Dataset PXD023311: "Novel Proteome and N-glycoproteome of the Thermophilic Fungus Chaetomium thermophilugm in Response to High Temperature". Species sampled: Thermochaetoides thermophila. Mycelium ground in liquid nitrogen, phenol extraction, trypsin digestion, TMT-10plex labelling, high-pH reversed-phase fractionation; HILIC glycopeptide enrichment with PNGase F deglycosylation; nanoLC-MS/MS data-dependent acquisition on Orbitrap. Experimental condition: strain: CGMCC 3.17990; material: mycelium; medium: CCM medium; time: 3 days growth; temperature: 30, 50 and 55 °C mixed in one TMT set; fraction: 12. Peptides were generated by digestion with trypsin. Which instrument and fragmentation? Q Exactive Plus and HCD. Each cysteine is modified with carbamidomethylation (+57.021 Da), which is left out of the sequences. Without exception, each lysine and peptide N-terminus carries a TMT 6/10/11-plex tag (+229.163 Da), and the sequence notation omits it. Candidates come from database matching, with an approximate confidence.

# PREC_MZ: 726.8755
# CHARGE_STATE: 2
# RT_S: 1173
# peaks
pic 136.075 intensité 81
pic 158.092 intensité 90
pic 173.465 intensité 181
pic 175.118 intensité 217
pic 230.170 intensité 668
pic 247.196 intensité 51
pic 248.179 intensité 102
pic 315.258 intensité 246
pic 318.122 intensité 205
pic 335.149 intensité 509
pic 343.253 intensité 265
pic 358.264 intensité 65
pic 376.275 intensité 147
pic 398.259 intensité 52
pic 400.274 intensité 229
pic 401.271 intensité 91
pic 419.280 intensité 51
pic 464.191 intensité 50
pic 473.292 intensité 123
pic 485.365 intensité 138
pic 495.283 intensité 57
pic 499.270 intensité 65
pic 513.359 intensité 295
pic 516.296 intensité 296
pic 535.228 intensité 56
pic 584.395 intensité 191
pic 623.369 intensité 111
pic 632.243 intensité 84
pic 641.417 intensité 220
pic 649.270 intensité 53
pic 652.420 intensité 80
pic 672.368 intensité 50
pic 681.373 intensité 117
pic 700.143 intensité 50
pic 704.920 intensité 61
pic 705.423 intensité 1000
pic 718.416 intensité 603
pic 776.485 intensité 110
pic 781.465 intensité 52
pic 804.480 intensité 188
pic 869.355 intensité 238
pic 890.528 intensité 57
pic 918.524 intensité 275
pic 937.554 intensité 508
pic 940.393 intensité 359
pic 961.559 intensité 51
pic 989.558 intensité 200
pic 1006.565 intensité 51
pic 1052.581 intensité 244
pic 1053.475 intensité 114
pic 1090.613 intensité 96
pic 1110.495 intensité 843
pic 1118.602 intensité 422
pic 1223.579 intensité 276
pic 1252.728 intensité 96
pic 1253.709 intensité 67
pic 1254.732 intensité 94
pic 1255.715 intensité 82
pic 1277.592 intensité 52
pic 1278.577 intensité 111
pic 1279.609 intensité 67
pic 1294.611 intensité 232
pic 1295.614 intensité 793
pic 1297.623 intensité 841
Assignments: 175.118 y1+; 335.149 y2+; 464.191 y3+; 535.228 y4+; 649.270 y5+; 869.355 y7+; 940.393 y8+; 1053.475 y9+; 1110.495 y10+; 343.253 b1+; 400.274 b2+; 513.359 b3+; 584.395 b4+; 641.417 b5+; 804.480 b6+; 918.524 b7+; 989.558 b8+; 1118.602 b9+; 158.092 y1-NH3+; 318.122 y2-NH3+; 632.243 y5-NH3+; 315.258 a1+; 485.365 a3+; 776.485 a6+; 890.528 a7+; 961.559 a8+; 1090.613 a9+; 136.075 Y immonium; 230.170 cleaved tag
Proposed peptide: LGLAGYNAECR, 99%
PTMs: only the fixed ones
Molecular formula: C59[13C]4H102N17[15N]O19S
Mass error: -2.0 ppm
Matched intensity: 49%
Backbone bonds with an ion: 10 of 10
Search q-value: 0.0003
Taxon: Chaetomium thermophilum
Precursor neutral mass: 1451.736 Da
Residues the ladder does not order: none